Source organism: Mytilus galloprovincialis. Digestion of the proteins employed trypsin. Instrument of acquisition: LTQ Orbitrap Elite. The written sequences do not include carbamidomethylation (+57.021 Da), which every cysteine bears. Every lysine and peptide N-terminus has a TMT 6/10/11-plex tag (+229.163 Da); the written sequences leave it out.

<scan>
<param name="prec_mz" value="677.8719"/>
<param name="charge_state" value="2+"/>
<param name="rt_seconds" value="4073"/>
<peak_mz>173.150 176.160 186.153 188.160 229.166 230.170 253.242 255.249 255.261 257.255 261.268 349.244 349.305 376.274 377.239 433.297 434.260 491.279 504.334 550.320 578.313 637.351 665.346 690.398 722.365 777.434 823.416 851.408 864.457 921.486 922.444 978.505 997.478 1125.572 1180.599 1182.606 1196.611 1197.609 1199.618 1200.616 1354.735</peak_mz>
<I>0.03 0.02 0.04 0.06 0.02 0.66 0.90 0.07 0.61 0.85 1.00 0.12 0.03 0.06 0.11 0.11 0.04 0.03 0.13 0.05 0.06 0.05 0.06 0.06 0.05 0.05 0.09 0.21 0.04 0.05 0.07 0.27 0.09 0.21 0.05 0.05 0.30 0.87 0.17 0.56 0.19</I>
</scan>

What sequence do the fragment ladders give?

The precursor sits at m/z 677.8719 with charge 2+, so the neutral mass is 1353.729 Da.

y series, read from the C-terminus, starting from water plus a proton (19.018):
y1 376.274: +357.256 = K(+229.16)
y2 433.297: +57.023 = G
y3 504.334: +71.037 = A
y ion 690.398: +186.064 = a gap (could be W, or A + D, or E + G, in either order)
y ion 777.434: +87.036 = S
y ion 864.457: +87.023 = S
y ion 921.486: +57.029 = G
y ion 978.505: +57.019 = G
What remains between the final y ion and the whole peptide (MH+)? 376.23 = F with the terminal +229.16

Reading the b ions from the N-terminus, with a proton (1.007) as the start:
b1 377.239: +376.232 = F with the terminal +229.16
b2 434.260: +57.021 = G
b3 491.279: +57.019 = G
b4 578.313: +87.034 = S
b5 665.346: +87.033 = S
b6 722.365: +57.019 = G
b7 851.408: +129.043 = E
b8 922.444: +71.036 = A
Between the last b ion and the whole peptide (MH+ - H2O): 414.28 = a gap (could be G + K(+229.16), in either order)

Peptide matched to the spectrum: FGGSSGEAGK, computed mass 1353.729 Da.

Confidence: very strong
Fragment matches: y1 376.274, y2 433.297, y3 504.334, y5 690.398, y6 777.434, y7 864.457, y8 921.486, y9 978.505, b1 377.239, b2 434.260, b3 491.279, b4 578.313, b5 665.346, b6 722.365, b7 851.408, b8 922.444, a1 349.244, a4 550.320, a5 637.351, a7 823.416, parent 1354.735, tag ion 230.170